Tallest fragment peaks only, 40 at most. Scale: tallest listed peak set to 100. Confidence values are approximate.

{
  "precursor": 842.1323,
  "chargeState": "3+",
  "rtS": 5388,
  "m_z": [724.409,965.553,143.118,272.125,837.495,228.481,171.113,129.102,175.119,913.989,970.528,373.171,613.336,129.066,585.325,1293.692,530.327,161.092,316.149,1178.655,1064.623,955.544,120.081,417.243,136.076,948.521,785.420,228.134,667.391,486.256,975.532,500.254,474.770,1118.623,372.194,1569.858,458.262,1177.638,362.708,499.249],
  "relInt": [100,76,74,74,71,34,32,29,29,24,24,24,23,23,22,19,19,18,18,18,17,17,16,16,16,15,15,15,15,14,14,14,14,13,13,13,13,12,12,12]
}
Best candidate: GISDLVLKEYLDNVQLGHILER, probability 99%
Modifications: none | Calculated mass: 2523.3697 Da | Precursor error: +2.1 ppm | Bonds covered: 17 of 21 | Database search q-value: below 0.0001 | Protein match: ATP-binding cassette sub-family D member 3 (ABCD3, P28288) | Taxon: Homo sapiens
Explained peaks: 175.12 [y1], 417.24 [y3], 530.33 [y4], 667.39 [y5], 724.41 [y6], 362.71 [y6++], 837.50 [y7], 965.55 [y8], 1064.62 [y9], 1178.66 [y10], 1293.69 [y11], 785.42 [y13++], 913.99 [y15++], 970.53 [y16++], 1177.64 [y20++], 171.11 [b2], 373.17 [b4], 486.26 [b5], 585.33 [b6], 955.54 [b9], 1118.62 [b10], 948.52 [y8-NH3], 474.77 [y8-NH3++], 143.12 [a2], 458.26 [a5], 228.13 [int. VQ], 316.15 [int. ISD], 136.08 [Imm-Y]

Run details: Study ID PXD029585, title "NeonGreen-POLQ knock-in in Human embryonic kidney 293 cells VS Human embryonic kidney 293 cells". Organism(s): Homo sapiens. Conditions of this sample: strain: HEK-293T; material: nuclear extract; extract: mNeonGreen-Trap immunoprecipitation. Digestion: trypsin. Tandem mass spectra were obtained on Orbitrap Exploris 480 by means of HCD fragmentation.